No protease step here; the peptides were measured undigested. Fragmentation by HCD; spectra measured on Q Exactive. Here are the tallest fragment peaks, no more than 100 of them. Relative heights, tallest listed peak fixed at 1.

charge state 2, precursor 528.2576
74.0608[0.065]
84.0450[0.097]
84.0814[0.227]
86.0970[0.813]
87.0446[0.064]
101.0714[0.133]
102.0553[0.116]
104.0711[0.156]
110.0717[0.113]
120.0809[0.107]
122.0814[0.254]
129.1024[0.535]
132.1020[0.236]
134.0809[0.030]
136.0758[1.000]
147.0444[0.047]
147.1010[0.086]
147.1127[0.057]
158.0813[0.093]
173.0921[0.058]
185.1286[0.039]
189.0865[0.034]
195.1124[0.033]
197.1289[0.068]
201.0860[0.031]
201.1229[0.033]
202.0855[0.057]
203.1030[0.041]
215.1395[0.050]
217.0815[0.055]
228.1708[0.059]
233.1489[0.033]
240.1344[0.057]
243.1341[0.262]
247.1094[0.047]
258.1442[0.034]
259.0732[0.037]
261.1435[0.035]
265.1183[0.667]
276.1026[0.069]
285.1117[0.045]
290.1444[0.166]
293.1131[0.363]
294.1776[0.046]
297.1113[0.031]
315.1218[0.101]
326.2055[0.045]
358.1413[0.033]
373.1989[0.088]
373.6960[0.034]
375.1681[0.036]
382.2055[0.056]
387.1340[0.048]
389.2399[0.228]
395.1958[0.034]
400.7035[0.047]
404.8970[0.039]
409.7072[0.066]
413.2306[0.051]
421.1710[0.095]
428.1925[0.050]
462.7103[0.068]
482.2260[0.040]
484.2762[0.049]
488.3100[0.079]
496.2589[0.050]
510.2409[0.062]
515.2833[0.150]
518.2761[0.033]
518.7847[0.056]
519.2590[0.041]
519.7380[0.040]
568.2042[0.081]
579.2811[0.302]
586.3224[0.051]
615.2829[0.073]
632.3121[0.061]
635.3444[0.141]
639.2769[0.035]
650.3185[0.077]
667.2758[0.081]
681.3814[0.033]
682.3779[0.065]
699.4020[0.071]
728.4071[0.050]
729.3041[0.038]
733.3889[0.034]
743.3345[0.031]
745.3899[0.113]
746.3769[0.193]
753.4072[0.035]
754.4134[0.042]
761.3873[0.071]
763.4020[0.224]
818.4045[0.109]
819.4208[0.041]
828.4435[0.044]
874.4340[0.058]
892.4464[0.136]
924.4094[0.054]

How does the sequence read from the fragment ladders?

Precursor record: m/z 528.2576 | charge 2+ | neutral mass 1054.501 Da.

y ions read from the C-terminal end; the starting point is water plus a proton (19.018):
y1 132.1020: +113.0842 = L/I
y2 261.1435: +129.0415 = E
y3 389.2399: +128.0964 = K
y4 488.3100: +99.0701 = V
y5 635.3444: +147.0344 = M(+15.99)
y6 763.4020: +128.0576 = Q
y7 892.4464: +129.0444 = E
Difference between MH+ and the last y ion: 163.06 = Y

b ladder, read from the N-terminal end, beginning with a proton (1.007):
b2 293.1131: +292.1058 = maybe E + Y; order not shown
b3 421.1710: +128.0579 = Q
b4 568.2042: +147.0332 = M(+15.99)
b5 667.2758: +99.0716 = V
b7 924.4094: +257.1336 = maybe A + W, or E + K, or R + T; order not shown
From: last b ion; to: whole peptide (MH+ - H2O); difference: 113.09 = L/I

The matching peptide is YEQM[Oxidation]VKEL; 1054.500 Da is its calculated mass. Telling L from I takes more than these masses.

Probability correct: 99%
What each peak is: 132.1020 = y1, 261.1435 = y2, 389.2399 = y3, 488.3100 = y4, 635.3444 = y5, 763.4020 = y6, 382.2055 = y6^2, 892.4464 = y7, 293.1131 = b2, 421.1710 = b3, 568.2042 = b4, 667.2758 = b5, 924.4094 = b7, 462.7103 = b7^2, 243.1341 = y2-H2O, 699.4020 = y6-CH4SO, 745.3899 = y6-H2O, 746.3769 = y6-NH3, 373.1989 = y6-H2O^2, 373.6960 = y6-NH3^2, 828.4435 = y7-CH4SO, 874.4340 = y7-H2O, 265.1183 = a2, 639.2769 = a5, 496.2589 = precursor-CH4SO^2, 519.2590 = precursor-H2O^2, 519.7380 = precursor-NH3^2, 228.1708 = internal VK, 240.1344 = internal KE-H2O, 247.1094 = internal M[Oxidation]V, 258.1442 = internal KE, 276.1026 = internal QM[Oxidation], 375.1681 = internal QM[Oxidation]V, 84.0450 = Imm-E-H2O, 84.0814 = Imm-K-NH3, 86.0970 = Imm-L/I, 101.0714 = Imm-Q, 102.0553 = Imm-E, 136.0758 = Imm-Y